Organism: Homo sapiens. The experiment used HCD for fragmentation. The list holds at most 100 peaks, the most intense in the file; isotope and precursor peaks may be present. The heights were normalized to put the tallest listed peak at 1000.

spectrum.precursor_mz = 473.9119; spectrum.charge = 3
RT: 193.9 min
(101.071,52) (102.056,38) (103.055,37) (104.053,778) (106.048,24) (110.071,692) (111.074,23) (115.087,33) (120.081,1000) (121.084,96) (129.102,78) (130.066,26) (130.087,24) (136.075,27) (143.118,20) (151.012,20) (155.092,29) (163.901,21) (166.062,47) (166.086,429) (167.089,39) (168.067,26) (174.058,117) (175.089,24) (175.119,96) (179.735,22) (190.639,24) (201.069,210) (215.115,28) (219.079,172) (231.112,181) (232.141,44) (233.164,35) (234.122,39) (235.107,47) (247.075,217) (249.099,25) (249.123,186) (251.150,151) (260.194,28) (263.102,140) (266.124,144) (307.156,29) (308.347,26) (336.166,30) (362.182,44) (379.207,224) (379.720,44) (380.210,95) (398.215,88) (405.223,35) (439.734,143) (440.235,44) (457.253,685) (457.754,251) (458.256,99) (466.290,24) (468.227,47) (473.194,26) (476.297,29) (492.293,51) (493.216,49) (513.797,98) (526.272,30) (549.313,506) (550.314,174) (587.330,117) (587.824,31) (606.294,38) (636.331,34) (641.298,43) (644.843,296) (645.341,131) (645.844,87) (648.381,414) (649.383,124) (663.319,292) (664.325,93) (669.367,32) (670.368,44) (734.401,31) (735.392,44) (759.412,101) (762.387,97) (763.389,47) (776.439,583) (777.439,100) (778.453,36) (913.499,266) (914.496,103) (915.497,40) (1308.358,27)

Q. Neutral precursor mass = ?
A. Taking the proton mass 1.00728 off the m/z and then multiplying by 3 gives 1418.714 Da.

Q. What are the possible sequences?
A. {"MDFIHQVGLFGR": "99%"}

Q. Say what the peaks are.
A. 101.071 -> imm(Q), 104.053 -> imm(M), 110.071 -> imm(H), 111.074 -> imm(H) isotope, 120.081 -> imm(F), 121.084 -> imm(F) isotope, 175.119 -> y1, 215.115 -> y2-NH3, 219.079 -> a2, 232.141 -> y2, 235.107 -> int. DF-CO, 247.075 -> b2, 251.150 -> int. IH, 263.102 -> int. DF, 266.124 -> int. HQ, 362.182 -> y3-NH3, 379.207 -> y3, 380.210 -> y3 isotope, 398.215 -> int. FIH, 457.253 -> y8++, 457.754 -> y8++ isotope, 458.256 -> y8++ 2nd isotope, 492.293 -> y4, 513.797 -> y9++, 549.313 -> y5, 550.314 -> y5 isotope, 587.330 -> y10++, 636.331 -> y11-NH3++, 644.843 -> y11++, 645.341 -> y11++ isotope, 645.844 -> y11++ 2nd isotope, 648.381 -> y6, 649.383 -> y6 isotope, 759.412 -> y7-NH3, 776.439 -> y7, 777.439 -> y7 isotope, 913.499 -> y8, 914.496 -> y8 isotope, 915.497 -> y8 2nd isotope